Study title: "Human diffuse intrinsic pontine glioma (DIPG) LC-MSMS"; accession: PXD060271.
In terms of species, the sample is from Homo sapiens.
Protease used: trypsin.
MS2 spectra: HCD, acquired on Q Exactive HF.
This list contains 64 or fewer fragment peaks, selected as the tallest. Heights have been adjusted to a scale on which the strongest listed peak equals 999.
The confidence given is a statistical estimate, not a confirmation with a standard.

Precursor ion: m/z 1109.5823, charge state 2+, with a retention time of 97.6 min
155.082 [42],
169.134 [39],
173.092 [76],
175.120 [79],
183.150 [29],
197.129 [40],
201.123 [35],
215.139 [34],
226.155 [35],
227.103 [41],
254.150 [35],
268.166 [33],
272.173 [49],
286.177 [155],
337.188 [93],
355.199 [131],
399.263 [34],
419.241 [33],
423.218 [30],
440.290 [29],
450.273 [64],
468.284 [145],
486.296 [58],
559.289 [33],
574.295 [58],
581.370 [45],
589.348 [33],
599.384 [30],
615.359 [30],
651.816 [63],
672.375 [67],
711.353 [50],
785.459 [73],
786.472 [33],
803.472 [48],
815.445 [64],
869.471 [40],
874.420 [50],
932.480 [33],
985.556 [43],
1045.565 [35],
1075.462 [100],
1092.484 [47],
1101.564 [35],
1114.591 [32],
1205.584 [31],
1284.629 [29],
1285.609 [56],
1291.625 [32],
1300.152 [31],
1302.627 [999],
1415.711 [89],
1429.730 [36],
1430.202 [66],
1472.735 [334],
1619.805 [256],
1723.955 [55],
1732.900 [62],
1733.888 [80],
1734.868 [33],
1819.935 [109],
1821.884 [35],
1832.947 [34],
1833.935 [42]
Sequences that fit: {"TALLSLFGIPLW[Dioxidation]YHSQSPR": "probable"}
Modified residues: dioxidation on W12
Elemental formula: C104H156N26O28
Precursor mass error: -3.7 ppm
Matched intensity: 68%
Backbone bonds with an ion: 15 of 18
From protein: SUN domain-containing protein 2 (SUN2, Q9UH99)
Protein positions: 571-589
Protein's organism: Homo sapiens
Order taken from the database: T1-A2, S15-S17
Fragment assignments:
155.082 [42] b2-H2O+,
169.134 [39] n/a,
173.092 [76] b2+,
175.120 [79] y1+,
183.150 [29] n/a,
197.129 [40] n/a,
201.123 [35] int LS,
215.139 [34] n/a,
226.155 [35] n/a,
227.103 [41] n/a,
254.150 [35] n/a,
268.166 [33] b3-H2O+,
272.173 [49] y2+,
286.177 [155] b3+,
337.188 [93] n/a,
355.199 [131] n/a,
399.263 [34] b4+,
419.241 [33] n/a,
423.218 [30] n/a,
440.290 [29] n/a,
450.273 [64] n/a,
468.284 [145] b5-H2O+,
486.296 [58] b5+,
559.289 [33] n/a,
574.295 [58] y5+,
581.370 [45] b6-H2O+,
589.348 [33] n/a,
599.384 [30] b6+,
615.359 [30] n/a,
651.816 [63] y10++,
672.375 [67] n/a,
711.353 [50] y6+,
785.459 [73] b8-H2O+,
786.472 [33] n/a,
803.472 [48] b8+,
815.445 [64] n/a,
869.471 [40] n/a,
874.420 [50] y7+,
932.480 [33] n/a,
985.556 [43] n/a,
1045.565 [35] n/a,
1075.462 [100] y8-NH3+,
1092.484 [47] y8+,
1101.564 [35] n/a,
1114.591 [32] n/a,
1205.584 [31] y9+,
1284.629 [29] y10-H2O+,
1285.609 [56] y10-NH3+,
1291.625 [32] n/a,
1300.152 [31] n/a,
1302.627 [999] y10+,
1415.711 [89] y11+,
1429.730 [36] n/a,
1430.202 [66] n/a,
1472.735 [334] y12+,
1619.805 [256] y13+,
1723.955 [55] n/a,
1732.900 [62] y14+,
1733.888 [80] n/a,
1734.868 [33] n/a,
1819.935 [109] y15+,
1821.884 [35] n/a,
1832.947 [34] n/a,
1833.935 [42] n/a